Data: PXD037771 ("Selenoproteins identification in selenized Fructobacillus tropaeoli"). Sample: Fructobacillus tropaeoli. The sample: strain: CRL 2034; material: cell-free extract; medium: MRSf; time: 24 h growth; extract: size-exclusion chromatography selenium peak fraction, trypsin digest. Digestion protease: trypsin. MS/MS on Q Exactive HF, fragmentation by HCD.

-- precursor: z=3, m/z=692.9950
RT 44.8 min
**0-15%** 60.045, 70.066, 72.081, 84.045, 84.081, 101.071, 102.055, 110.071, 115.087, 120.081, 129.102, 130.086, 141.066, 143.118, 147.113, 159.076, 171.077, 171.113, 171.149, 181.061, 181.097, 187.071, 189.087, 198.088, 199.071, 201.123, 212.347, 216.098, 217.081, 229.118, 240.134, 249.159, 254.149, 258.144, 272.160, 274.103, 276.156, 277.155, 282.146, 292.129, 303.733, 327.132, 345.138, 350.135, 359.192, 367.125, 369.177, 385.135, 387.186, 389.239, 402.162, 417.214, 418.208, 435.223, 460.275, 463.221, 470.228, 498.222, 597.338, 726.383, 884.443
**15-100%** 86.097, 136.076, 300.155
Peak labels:
- 147.113: y1
- 276.156: y2
- 389.239: y3
- 460.275: y4
- 597.338: y5
- 726.383: y6
- 884.443: y8
- 187.071: b2
- 300.155: b3
- 463.221: b4
- 129.102: y1-H2O
- 130.086: y1-NH3
- 258.144: y2-H2O
- 282.146: b3-H2O
- 159.076: a2
- 272.160: a3
- 435.223: a4
- 143.118: internal-GL-CO
- 171.113: internal-GL
- 189.087: internal-SE-CO
- 198.088: internal-QS-H2O
- 199.071: internal-SE-H2O
- 201.123: internal-LS
- 216.098: internal-QS
- 217.081: internal-SE
- 229.118: internal-DL
- 249.159: internal-LY-CO
- 274.103: internal-SEG
- 277.155: internal-LY
- 292.129: internal-YQ
- 327.132: internal-QSE-H2O
- 345.138: internal-QSE
- 387.186: internal-SEGL
- 402.162: internal-QSEG
- 60.045: Imm-S
- 84.045: Imm-E-H2O
- 84.081: Imm-K-NH3
- 86.097: Imm-L/I
- 101.071: Imm-Q
- 102.055: Imm-E
- 110.071: Imm-H
- 136.076: Imm-Y
Plausible peptides: {"ADLYQSEGLSESAEHALEK": "99%"}
Calculated mass: 2075.9647 Da; Explained intensity: 82%; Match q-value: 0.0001